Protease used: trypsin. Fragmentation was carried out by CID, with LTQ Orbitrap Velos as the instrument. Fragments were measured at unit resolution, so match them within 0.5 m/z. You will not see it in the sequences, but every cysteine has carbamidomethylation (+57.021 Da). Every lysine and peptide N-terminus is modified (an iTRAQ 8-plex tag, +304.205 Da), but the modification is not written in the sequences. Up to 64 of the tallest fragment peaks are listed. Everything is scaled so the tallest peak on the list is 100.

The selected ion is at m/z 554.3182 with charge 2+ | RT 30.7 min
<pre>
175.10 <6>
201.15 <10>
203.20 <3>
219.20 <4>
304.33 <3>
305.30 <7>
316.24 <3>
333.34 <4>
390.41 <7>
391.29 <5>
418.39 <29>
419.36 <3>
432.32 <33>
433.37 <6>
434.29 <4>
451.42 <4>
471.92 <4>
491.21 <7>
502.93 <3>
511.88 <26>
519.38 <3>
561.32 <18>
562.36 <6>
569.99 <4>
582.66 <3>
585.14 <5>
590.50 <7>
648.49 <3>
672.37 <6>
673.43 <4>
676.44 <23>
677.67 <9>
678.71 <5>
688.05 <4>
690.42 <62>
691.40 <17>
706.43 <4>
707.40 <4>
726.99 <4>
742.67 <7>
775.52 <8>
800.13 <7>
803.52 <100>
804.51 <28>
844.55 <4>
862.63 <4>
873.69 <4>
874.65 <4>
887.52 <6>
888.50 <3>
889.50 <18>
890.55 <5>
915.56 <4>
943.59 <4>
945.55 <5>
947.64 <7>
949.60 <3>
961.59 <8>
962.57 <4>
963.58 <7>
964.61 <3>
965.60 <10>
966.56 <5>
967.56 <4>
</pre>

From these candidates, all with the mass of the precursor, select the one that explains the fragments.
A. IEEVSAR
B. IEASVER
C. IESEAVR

(A)
Matching the b and y ions to the spectrum gives 9 for A, 6 for B and 4 for C.

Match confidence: secure, 98%
Marked peaks: y1+ = 175.10; y3+ = 333.34; y4+ = 432.32; y5+ = 561.32; y6+ = 690.42; b1+ = 418.39; b3+ = 676.44; b4+ = 775.52; b5+ = 862.63; y3-NH3+ = 316.24; y6-H2O+ = 672.37; b5-H2O+ = 844.55; b6-H2O+ = 915.56; a1+ = 390.41; a2+ = 519.38; a3+ = 648.49; b1+ M+1 = 419.36; y4+ M+1 = 433.37; y5+ M+1 = 562.36; y6+ M+1 = 691.40